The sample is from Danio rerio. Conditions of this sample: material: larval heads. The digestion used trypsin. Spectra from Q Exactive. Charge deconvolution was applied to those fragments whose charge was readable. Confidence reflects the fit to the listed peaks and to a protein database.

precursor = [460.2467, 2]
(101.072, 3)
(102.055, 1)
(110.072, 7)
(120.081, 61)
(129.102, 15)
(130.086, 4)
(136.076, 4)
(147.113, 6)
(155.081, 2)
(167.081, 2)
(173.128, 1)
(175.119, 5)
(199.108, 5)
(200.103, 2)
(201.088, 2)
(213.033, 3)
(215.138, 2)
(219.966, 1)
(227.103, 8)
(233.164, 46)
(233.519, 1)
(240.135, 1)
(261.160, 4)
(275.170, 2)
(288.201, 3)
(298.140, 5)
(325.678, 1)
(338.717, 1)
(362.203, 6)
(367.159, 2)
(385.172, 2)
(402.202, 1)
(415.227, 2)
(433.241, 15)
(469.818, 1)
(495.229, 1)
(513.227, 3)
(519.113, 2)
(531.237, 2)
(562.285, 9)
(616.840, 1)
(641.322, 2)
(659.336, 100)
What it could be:
  FLPEASQK, probability 0.99
Modifications: none | Formula: C42H66N10O13 | Bond coverage: 6 of 7 | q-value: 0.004 | Organism: Danio rerio | Order taken from the database: F1-L2
Peak annotations: 147.113: y1, 275.170: y2, 362.203: y3, 433.241: y4, 562.285: y5, 659.336: y6, 261.160: b2, 129.102: y1-H2O, 130.086: y1-NH3, 415.227: y4-H2O, 641.322: y6-H2O, 233.164: a2, 199.108: int. PE-CO, 201.088: int. EA, 227.103: int. PE, 298.140: int. PEA, 385.172: int. PEAS, 513.227: int. PEASQ, 101.072: Q immonium, 102.055: E immonium, 120.081: F immonium